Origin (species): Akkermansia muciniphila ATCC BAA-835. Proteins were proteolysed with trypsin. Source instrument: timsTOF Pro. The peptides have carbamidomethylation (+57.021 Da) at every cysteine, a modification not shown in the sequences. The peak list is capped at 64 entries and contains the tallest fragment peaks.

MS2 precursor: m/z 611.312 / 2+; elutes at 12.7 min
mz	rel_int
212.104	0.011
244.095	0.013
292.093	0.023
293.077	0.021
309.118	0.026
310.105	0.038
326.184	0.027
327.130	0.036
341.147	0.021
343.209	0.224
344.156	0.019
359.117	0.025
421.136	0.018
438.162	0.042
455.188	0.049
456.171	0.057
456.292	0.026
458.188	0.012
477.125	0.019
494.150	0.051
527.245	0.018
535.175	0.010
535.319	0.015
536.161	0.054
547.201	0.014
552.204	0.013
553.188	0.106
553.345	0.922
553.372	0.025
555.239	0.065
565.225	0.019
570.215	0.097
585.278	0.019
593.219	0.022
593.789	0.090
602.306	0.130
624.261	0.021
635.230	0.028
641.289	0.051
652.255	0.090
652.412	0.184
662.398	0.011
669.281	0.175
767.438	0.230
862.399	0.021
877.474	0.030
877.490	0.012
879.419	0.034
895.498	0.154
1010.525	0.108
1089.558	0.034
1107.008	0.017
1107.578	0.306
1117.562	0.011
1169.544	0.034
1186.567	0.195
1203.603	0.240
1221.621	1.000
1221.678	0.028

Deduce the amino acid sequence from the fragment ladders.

The precursor ion (m/z 611.312, charge 2+) has a neutral mass of 1220.609 Da.

y-ion series, C-terminus onward, starting at 19.018 (water plus a proton):
y 343.209: +324.191 = a gap of unknown composition
y 456.292: +113.083 = L/I
y 553.345: +97.053 = P
y 652.412: +99.067 = V
y 767.438: +115.026 = D
y 895.498: +128.060 = Q
y 1010.525: +115.027 = D
y 1107.578: +97.053 = P
Last y -> MH+ (whole peptide): 114.04 = N

We read the b series from the N-terminus, starting from a proton (1.007):
b2 212.104: +211.097 = possibly N + P (order not shown)
b3 327.130: +115.026 = D
b4 455.188: +128.058 = Q
b5 570.215: +115.027 = D
b6 669.281: +99.066 = V
b8 879.419: +210.138 = possibly L/I + P (order not shown)
Mass difference, last b ion to MH+ minus H2O: 324.19 = a gap of unknown composition

Combined: NPDQDVPL<324.191>. These steps give only the mass of each gap. Each L may be isoleucine.

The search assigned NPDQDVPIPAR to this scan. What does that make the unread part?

PAR accounts for the 324.191 gap (calc. 324.191).
Its calculated mass is 1220.615 Da, and the precursor gives 1220.609.

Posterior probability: 99%
Peak identities: 212.104 -> b2 | 309.118 -> b3-18 | 310.105 -> b3-17 | 326.184 -> y3-17 | 327.130 -> b3 | 341.147 -> int(PDQ) | 343.209 -> y3 | 359.117 -> int(DQD) | 438.162 -> b4-17 | 455.188 -> b4 | 456.171 -> int(PDQD) | 456.292 -> y4 | 458.188 -> int(DQDV) | 552.204 -> b5-18 | 553.188 -> b5-17 | 553.345 -> y5 | 555.239 -> int(PDQDV) | 570.215 -> b5 | 602.306 -> precursor-18^2 | 641.289 -> a6 | 652.255 -> b6-17 | 652.412 -> y6 | 669.281 -> b6 | 767.438 -> y7 | 862.399 -> b8-17 | 877.490 -> y8-18 | 879.419 -> b8 | 895.498 -> y8 | 1010.525 -> y9 | 1089.558 -> y10-18 | 1107.578 -> y10 | 1221.621 -> precursor